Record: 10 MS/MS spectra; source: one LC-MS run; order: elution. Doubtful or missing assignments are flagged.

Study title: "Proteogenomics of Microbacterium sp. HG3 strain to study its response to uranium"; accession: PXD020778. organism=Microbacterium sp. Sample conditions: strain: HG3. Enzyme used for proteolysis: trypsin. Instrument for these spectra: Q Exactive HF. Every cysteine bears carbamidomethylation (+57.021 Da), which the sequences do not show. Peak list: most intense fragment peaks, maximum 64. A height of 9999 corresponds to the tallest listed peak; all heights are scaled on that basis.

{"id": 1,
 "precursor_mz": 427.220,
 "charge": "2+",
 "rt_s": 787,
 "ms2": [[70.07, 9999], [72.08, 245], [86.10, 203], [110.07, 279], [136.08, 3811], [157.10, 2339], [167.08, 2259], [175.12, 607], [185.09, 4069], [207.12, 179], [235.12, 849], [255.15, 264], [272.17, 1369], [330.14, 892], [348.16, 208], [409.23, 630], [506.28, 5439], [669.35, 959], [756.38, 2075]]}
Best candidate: PSYPHPR (very strong)
Calculated mass: 852.4242 Da | Cleavages seen: 6 of 6 | Cleavage: one end was not made by the enzyme | Residues whose order the peaks leave open: none
Peaks accounted for: y1 at 175.12 | y2 at 272.17 | y3 at 409.23 | y4 at 506.28 | y5 at 669.35 | y6 at 756.38 | b2 at 185.09 | b3 at 348.16 | y2-NH3 at 255.15 | b2-H2O at 167.08 | b3-H2O at 330.14 | a2 at 157.10 | internal-PH-CO at 207.12 | internal-PH at 235.12 | imm P at 70.07 | imm H at 110.07 | imm Y at 136.08

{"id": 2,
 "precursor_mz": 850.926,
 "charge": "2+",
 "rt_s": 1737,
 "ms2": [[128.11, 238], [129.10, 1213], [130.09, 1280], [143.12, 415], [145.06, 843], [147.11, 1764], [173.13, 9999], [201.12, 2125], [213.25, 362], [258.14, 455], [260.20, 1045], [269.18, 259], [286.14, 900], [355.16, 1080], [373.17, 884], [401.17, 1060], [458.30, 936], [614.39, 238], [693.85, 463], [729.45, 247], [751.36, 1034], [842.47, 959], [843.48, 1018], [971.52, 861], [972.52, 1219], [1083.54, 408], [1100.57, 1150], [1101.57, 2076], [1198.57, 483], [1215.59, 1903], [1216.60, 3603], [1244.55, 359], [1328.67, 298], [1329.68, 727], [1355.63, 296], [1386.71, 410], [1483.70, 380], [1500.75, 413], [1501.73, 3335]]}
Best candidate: SLNGIDEENN(+0.98)RPTLK (moderate); or SLNGIDEEN(+0.98)NRPTLK (very weak)
The peaks do not settle the modification site.
Protein match: 30S ribosomal protein S9 (rpsI, A0ACD4B938) | Position in protein: 116-130
Peaks accounted for (best match): y1 at 147.11 | y2 at 260.20 | y4 at 458.30 | y5 at 614.39 | y7 at 843.48 | y8 at 972.52 | y9 at 1101.57 | y10 at 1216.60 | y11 at 1329.68 | y12 at 1386.71 | y12++ at 693.85 | y13 at 1500.75 | b2 at 201.12 | y1-H2O at 129.10 | y1-NH3 at 130.09 | y9-H2O at 1083.54 | y10-H2O at 1198.57 | y13-NH3 at 1483.70 | b4-NH3 at 355.16 | a2 at 173.13

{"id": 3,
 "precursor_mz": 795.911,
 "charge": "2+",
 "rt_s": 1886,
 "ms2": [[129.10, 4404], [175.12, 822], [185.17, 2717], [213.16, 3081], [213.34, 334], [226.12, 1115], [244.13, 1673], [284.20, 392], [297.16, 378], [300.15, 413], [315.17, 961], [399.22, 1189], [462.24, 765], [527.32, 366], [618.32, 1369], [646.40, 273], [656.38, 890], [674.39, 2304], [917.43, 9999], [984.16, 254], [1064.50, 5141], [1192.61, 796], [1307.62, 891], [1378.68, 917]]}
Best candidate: VLADKFPSDTNVQ(+0.98)R (weak); or VLADKFPSDTN(+0.98)VQR (weak)
The peaks do not settle the modification site.
Peaks accounted for (best match): y1 at 175.12 | y5 at 618.32 | y8 at 917.43 | y9 at 1064.50 | y10 at 1192.61 | y11 at 1307.62 | y12 at 1378.68 | b2 at 213.16 | b3 at 284.20 | b4 at 399.22 | b5 at 527.32 | b6 at 674.39 | b6-H2O at 656.38 | a2 at 185.17 | internal-DK at 244.13 | internal-LAD at 300.15 | internal-ADK at 315.17 | internal-ADKF at 462.24

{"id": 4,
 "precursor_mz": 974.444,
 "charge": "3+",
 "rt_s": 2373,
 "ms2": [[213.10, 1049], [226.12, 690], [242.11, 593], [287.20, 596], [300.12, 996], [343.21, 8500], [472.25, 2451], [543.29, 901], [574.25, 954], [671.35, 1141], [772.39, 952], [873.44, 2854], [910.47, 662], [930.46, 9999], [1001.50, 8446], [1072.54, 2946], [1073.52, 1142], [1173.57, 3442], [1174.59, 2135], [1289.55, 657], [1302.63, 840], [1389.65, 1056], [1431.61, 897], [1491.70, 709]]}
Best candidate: SDNKEN(+0.98)EVTEAAAATSETAAGTTQAEPAR (moderate); or SDN(+0.98)KENEVTEAAAATSETAAGTTQAEPAR (very weak)
The peaks do not settle the modification site.
Protein match: Small ribosomal subunit protein uS5 (rpsE, A0A4Y4B1K9) | Position in protein: 2-30
Peaks accounted for (best match): y3 at 343.21 | y4 at 472.25 | y5 at 543.29 | y6 at 671.35 | y7 at 772.39 | y8 at 873.44 | y9 at 930.46 | y10 at 1001.50 | y11 at 1072.54 | y12 at 1173.57 | y13 at 1302.63 | y14 at 1389.65 | b5 at 574.25 | b12 at 1289.55 | b14 at 1431.61

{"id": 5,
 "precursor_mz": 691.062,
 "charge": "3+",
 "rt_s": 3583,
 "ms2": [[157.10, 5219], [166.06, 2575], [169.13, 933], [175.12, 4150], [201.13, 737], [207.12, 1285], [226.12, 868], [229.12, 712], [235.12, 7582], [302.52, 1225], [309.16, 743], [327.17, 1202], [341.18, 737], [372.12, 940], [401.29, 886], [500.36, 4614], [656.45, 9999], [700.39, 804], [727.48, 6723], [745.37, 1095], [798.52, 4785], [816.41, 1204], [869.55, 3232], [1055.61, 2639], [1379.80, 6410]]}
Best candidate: VGSTIPHPVQGEAAAGVVLLR (very strong)
Calculated mass: 2070.1586 Da | Cleavages seen: 10 of 20 | Protein match: Small ribosomal subunit protein uS5 (rpsE, A0A4Y4B1K9) | Position in protein: 126-146 | Residues whose order the peaks leave open: V1-G2, S3-H7, P8-Q10, G11-E12, G16-V17
Peaks accounted for: y1 at 175.12 | y3 at 401.29 | y4 at 500.36 | y6 at 656.45 | y7 at 727.48 | y8 at 798.52 | y9 at 869.55 | y11 at 1055.61 | y14 at 1379.80 | b2 at 157.10 | b3-H2O at 226.12 | b4-H2O at 327.17 | internal-PH-CO at 207.12 | internal-PH at 235.12

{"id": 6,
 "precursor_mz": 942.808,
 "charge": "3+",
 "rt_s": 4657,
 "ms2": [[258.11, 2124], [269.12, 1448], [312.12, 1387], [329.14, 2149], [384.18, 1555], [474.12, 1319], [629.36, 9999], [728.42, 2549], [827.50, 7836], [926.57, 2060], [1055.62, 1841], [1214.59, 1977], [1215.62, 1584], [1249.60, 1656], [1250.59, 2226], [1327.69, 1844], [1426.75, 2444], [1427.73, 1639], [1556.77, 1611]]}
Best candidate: DGEQLHHYLGVSSFAEEVVVPASGAVK via the M+1 peak (weak)
Peaks accounted for: y7 at 629.36 | y8 at 728.42 | y9 at 827.50 | y10 at 926.57 | y11 at 1055.62 | b11 at 1249.60 | internal-EQ at 258.11

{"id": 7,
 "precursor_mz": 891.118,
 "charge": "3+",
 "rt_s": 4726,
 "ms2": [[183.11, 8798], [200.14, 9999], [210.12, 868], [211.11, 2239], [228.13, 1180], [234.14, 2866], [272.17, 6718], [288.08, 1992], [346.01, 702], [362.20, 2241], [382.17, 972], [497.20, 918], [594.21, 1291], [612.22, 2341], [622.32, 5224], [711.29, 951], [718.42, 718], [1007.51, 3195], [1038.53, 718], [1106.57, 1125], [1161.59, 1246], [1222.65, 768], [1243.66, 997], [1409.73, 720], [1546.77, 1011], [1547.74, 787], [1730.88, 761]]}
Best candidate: QVGDDGGVVLALTSDHVTGNLPYGASK via the M+1 peak (strong)
Calculated mass: 2669.3297 Da | Cleavages seen: 9 of 26 | Residues whose order the peaks leave open: Q1-V2, G3-L10, A11-L12, T13-D15, T18-L21, P22-Y23, G24-A25, S26-K27
Peaks accounted for: y2 at 234.14 | y4 at 362.20 | y6 at 622.32 | y10 at 1007.51 | y11 at 1106.57 | y12 at 1243.66 | y15 at 1546.77 | y17 at 1730.88 | b2 at 228.13 | b2-H2O at 210.12 | b2-NH3 at 211.11 | b4-H2O at 382.17 | b5-H2O at 497.20 | b7-NH3 at 612.22 | b8-NH3 at 711.29 | b16-NH3 at 1547.74 | a2 at 200.14 | internal-GDD at 288.08

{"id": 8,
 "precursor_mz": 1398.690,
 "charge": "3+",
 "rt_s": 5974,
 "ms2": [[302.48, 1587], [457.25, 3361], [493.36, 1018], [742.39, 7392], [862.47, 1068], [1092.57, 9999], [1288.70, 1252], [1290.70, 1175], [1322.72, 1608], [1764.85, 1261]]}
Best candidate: LGLEHQALFDVVSQASGQCWSITTNCPVPGPVPTSPANR via the M+3 peak (weak)
Peaks accounted for: y4 at 457.25 | y7 at 742.39 | y11 at 1092.57 | y13 at 1288.70 | y17 at 1764.85 | b8 at 862.47 | b12 at 1322.72

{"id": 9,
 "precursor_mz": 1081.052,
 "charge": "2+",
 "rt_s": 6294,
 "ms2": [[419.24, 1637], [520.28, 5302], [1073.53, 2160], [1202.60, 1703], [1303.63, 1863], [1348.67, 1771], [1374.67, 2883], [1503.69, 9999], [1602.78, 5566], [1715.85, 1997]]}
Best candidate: unknown

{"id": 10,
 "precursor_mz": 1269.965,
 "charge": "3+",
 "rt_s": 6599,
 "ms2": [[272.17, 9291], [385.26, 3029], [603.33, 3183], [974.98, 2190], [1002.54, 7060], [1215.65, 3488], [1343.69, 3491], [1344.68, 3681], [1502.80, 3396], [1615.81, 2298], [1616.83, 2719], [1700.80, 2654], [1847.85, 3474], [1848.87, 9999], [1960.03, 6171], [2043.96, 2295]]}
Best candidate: LQEVFQEHFGEGVEAFPVFNGTGANVTGLQSMLPR via the M+2 peak (strong); or LQEVFQEHFGEGVEAFPVFN(+0.98)GTGANVTGLQSMLPR via the M+1 peak (very weak)
Deamidation and a 13C precursor both add about 1 Da.
Calculated mass: 3804.8570 Da | Cleavages seen: 10 of 34 | Residues whose order the peaks leave open: L1-A15, P17-V18, N20-T22, G23-A24, N25-V26, T27-Q30, S31-M32, P34-R35
Peaks accounted for (best match): y2 at 272.17 | y3 at 385.26 | y5 at 603.33 | y9 at 1002.54 | y11 at 1215.65 | y13 at 1343.69 | y16 at 1615.81 | b15 at 1700.80 | b16 at 1847.85 | b18 at 2043.96 | y13 isotope at 1344.68 | y16 isotope at 1616.83